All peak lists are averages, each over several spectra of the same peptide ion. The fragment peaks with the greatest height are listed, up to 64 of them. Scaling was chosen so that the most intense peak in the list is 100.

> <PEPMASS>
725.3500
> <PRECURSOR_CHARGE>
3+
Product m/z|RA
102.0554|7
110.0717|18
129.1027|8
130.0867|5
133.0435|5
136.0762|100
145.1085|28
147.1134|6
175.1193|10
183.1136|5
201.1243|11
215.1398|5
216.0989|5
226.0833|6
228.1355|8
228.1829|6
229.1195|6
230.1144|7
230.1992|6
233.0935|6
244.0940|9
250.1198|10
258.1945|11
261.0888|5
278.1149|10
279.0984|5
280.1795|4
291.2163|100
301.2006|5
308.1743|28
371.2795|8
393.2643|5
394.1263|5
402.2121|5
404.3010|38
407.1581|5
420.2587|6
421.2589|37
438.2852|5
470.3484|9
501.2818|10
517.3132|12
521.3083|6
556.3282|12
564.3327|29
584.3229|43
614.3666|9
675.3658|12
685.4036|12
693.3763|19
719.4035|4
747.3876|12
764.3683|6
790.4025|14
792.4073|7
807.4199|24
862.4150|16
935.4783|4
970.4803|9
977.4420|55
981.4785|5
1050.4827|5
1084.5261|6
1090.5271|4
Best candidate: (itraq4)-YIYYDDINYNEC(cam)LK(itraq4) (confidence 99%)
Formula: C94[13C]6H144N20[15N]2O30S
Theoretical neutral mass: 2173.0281 Da
Bond coverage: 13 of 13
Order taken from the database: none
Assignments:
E immonium: 102.0554
C(cam) immonium: 133.0435
Y immonium: 136.0762
cleaved tag: 145.1085
int(DI-CO): 201.1243
int(NE-CO): 216.0989
int(NE-H2O): 226.0833
int(IN): 228.1355
int(DI): 229.1195
int(NE): 244.0940
int(NY-CO): 250.1198
int(NY): 278.1149
int(YD): 279.0984
a1: 280.1795
y1: 291.2163
b1: 308.1743
a2: 393.2643
int(YDD): 394.1263
y2: 404.3010
int(YNE): 407.1581
b2: 421.2589
a3: 556.3282
y3: 564.3327
b3: 584.3229
y4-H2O: 675.3658
y4: 693.3763
b4: 747.3876
y5: 807.4199
b5: 862.4150
y6: 970.4803
b6: 977.4420
y7: 1084.5261
b7: 1090.5271

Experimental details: Material from Plasmodium falciparum was analysed. Method used for fragmentation: HCD.